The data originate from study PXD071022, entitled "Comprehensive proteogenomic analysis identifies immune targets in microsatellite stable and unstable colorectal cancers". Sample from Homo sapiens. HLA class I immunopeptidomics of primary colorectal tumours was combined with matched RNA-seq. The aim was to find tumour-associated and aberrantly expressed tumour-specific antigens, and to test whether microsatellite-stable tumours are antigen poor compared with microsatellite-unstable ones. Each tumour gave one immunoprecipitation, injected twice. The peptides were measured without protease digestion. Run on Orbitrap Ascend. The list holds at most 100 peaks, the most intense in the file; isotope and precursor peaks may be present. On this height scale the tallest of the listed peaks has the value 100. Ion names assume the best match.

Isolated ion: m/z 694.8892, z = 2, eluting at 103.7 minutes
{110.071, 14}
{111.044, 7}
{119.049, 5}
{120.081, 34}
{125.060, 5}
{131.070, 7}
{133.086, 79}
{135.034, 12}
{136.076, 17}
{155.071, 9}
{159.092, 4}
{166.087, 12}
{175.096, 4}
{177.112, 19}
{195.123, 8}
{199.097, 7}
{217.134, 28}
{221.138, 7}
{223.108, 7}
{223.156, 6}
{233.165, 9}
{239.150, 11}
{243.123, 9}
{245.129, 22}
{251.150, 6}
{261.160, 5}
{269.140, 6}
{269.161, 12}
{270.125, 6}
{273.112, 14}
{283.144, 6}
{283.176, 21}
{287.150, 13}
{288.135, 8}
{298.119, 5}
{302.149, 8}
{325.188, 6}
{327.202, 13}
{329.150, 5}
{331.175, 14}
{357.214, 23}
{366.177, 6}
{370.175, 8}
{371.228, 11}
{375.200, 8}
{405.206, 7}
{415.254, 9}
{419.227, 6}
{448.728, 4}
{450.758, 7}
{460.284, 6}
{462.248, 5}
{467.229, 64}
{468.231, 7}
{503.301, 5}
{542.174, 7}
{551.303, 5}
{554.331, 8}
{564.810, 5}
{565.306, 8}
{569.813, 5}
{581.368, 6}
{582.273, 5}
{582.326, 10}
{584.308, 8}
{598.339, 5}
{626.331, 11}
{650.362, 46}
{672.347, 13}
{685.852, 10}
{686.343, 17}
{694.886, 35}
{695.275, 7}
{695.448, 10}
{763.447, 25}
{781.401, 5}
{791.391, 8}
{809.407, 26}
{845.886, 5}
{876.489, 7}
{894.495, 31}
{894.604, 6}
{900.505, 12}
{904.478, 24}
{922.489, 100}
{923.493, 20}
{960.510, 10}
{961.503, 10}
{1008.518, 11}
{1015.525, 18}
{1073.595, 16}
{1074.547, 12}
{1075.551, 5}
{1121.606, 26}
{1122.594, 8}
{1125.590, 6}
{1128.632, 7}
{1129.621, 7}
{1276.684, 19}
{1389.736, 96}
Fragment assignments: 166.087 is y1, 650.362 is y6, 763.447 is y7, 900.505 is y8, 450.758 is y8++, 1015.525 is y9, 564.810 is y10++, 261.160 is b2, 626.331 is b5, 233.165 is a2, 598.339 is a5, 694.886 is prec++, 110.071 is imm H, 120.081 is imm F
Suggested sequence: IFLDHIGGTRLF
ID confidence: high
Precursor mass error: +1.9 ppm | Cleavages seen: 6 of 11 | Protein: Protein yippee-like 5 (YPEL5, P62699) | Protein's organism: Homo sapiens